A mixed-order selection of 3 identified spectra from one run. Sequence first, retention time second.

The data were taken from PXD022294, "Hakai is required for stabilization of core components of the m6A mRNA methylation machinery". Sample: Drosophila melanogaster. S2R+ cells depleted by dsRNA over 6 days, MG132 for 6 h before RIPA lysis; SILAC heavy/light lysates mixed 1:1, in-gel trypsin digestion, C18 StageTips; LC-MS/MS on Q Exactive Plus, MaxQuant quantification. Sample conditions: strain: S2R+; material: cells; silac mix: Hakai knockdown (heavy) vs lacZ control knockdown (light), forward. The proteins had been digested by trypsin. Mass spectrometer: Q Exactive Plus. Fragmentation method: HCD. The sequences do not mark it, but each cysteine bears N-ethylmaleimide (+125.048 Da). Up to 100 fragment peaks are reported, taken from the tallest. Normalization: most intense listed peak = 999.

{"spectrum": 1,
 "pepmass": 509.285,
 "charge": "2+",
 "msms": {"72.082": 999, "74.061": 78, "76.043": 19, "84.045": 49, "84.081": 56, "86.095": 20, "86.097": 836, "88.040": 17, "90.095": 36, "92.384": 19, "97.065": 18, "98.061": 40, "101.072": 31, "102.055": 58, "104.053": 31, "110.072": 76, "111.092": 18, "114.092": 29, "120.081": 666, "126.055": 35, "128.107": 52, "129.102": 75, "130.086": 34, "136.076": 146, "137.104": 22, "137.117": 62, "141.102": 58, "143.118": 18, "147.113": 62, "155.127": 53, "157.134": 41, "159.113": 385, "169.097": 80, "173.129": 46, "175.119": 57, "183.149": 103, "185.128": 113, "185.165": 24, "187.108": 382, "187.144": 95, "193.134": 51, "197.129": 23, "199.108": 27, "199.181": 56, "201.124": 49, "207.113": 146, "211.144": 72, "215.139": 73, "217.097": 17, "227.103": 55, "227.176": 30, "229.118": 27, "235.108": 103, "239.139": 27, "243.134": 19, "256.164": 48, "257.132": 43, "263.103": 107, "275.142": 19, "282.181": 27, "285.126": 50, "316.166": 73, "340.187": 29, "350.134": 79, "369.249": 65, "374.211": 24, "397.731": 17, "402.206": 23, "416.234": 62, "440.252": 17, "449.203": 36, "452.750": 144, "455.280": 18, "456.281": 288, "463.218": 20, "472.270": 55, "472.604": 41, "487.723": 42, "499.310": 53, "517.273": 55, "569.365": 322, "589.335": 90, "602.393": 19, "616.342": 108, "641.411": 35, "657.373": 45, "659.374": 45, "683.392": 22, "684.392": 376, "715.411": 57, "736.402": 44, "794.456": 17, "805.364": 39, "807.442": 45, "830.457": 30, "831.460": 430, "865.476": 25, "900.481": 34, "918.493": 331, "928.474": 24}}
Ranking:
  VSFDLSLAR[+10.0083] (confidence 99%)
Interpreted peaks:
m/z 185.13: y1 +R[+10.0083]
m/z 256.16: y2 +A
m/z 369.25: y3 +L
m/z 456.28: y4 +S
m/z 569.37: y5 +L
m/z 684.39: y6 +D
m/z 831.46: y7 +F
m/z 416.23: y7++
m/z 918.49: y8 +S
m/z 187.11: b2 +VS
m/z 449.20: b4 +FD
m/z 239.14: y2-NH3
m/z 900.48: y8-H2O
m/z 169.10: b2-H2O
m/z 316.17: b3-H2O
m/z 159.11: a2
m/z 173.13: internal-LS-CO
m/z 201.12: internal-LS
m/z 207.11: internal-SF-CO
m/z 217.10: internal-SF-H2O
m/z 229.12: internal-DL
m/z 235.11: internal-SF
m/z 263.10: internal-FD
m/z 350.13: internal-SFD
m/z 463.22: internal-SFDL
m/z 72.08: Imm-V
m/z 86.10: Imm-L/I
m/z 88.04: Imm-D
m/z 120.08: Imm-F
Retention time: 99.4 min

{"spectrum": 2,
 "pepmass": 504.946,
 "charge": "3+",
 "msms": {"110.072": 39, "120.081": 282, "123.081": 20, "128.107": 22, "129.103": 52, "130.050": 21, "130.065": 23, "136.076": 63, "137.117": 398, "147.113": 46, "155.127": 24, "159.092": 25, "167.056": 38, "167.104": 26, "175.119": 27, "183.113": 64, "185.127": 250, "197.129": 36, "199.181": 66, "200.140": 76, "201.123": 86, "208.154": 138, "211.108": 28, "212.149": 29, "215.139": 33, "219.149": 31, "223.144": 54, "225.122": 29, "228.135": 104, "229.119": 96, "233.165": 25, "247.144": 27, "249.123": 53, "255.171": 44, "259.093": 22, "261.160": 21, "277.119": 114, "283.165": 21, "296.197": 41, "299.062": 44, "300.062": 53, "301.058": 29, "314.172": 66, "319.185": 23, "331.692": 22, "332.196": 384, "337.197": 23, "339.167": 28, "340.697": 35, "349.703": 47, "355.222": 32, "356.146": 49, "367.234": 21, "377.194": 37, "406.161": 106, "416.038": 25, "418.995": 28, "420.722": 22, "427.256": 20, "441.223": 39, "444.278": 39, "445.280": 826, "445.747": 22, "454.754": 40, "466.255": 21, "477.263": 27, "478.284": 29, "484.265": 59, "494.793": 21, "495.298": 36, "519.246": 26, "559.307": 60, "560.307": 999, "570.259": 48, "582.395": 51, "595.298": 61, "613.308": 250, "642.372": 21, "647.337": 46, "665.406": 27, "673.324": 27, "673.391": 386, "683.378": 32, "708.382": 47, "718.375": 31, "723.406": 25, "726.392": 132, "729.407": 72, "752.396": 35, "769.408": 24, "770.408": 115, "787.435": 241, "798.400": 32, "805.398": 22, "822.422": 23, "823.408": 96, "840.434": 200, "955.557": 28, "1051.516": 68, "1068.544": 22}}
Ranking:
  AK[+8.0142]FEELNLDLFR[+10.0083] (confidence 98%)
Interpreted peaks:
m/z 185.13: y1 +R[+10.0083]
m/z 332.20: y2 +F
m/z 445.28: y3 +L
m/z 223.14: y3++
m/z 560.31: y4 +D
m/z 673.39: y5 +L
m/z 337.20: y5++
m/z 787.44: y6 +N
m/z 208.15: b2 +AK[+8.0142]
m/z 355.22: b3 +F
m/z 484.27: b4 +E
m/z 613.31: b5 +E
m/z 726.39: b6 +L
m/z 840.43: b7 +N
m/z 420.72: b7++
m/z 477.26: b8++ +L
m/z 1068.54: b9 +D
m/z 770.41: y6-NH3
m/z 466.26: b4-H2O
m/z 595.30: b5-H2O
m/z 708.38: b6-H2O
m/z 822.42: b7-H2O
m/z 823.41: b7-NH3
m/z 1051.52: b9-NH3
m/z 200.14: internal-LN-CO
m/z 201.12: internal-LD-CO
m/z 228.14: internal-LN
m/z 229.12: internal-LD
m/z 233.17: internal-LF-CO
m/z 249.12: internal-FE-CO
m/z 259.09: internal-EE
m/z 261.16: internal-LF
m/z 277.12: internal-FE
m/z 406.16: internal-FEE
m/z 519.25: internal-FEEL
m/z 120.08: Imm-F
Retention time: 121.6 min

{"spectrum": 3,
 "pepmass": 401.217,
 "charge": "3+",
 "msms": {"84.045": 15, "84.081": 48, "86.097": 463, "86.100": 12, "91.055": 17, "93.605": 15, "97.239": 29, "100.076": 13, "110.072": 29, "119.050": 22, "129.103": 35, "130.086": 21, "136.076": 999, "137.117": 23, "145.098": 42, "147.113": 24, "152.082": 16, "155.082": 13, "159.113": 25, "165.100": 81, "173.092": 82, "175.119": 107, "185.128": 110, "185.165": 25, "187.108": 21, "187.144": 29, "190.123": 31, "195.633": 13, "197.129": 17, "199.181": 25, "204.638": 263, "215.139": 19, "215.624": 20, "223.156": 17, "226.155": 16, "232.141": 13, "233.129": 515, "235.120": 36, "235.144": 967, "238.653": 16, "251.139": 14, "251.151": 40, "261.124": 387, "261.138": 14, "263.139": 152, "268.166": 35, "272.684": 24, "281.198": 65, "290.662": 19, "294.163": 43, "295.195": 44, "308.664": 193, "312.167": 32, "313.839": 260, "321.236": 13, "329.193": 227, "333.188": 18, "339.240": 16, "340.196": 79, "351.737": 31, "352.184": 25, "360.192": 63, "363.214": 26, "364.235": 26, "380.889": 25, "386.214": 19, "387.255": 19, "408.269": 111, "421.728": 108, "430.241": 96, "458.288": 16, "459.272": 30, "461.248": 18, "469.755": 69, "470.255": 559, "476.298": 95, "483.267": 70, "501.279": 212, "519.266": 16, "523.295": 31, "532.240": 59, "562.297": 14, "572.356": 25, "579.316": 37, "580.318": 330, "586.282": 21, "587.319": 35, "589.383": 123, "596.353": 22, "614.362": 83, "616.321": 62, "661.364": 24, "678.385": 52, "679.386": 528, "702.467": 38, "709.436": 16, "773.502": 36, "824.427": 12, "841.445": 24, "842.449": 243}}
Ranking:
  YVPYVGDSK[+8.0142]R[+10.0083] (confidence 99%)
Interpreted peaks:
m/z 185.13: y1 +R[+10.0083]
m/z 321.24: y2 +K[+8.0142]
m/z 408.27: y3 +S
m/z 204.64: y3++
m/z 523.30: y4 +D
m/z 580.32: y5 +G
m/z 290.66: y5++
m/z 679.39: y6 +V
m/z 340.20: y6++
m/z 842.45: y7 +Y
m/z 421.73: y7++
m/z 470.26: y8++ +P
m/z 313.84: y8+++
m/z 263.14: b2 +YV
m/z 360.19: b3 +P
m/z 195.63: y3-H2O++
m/z 461.25: y8-H2O++
m/z 235.14: a2
m/z 197.13: internal-VP
m/z 233.13: internal-PY-CO
m/z 261.12: internal-PY
m/z 532.24: internal-PYVGD
m/z 136.08: Imm-Y
Retention time: 37.9 min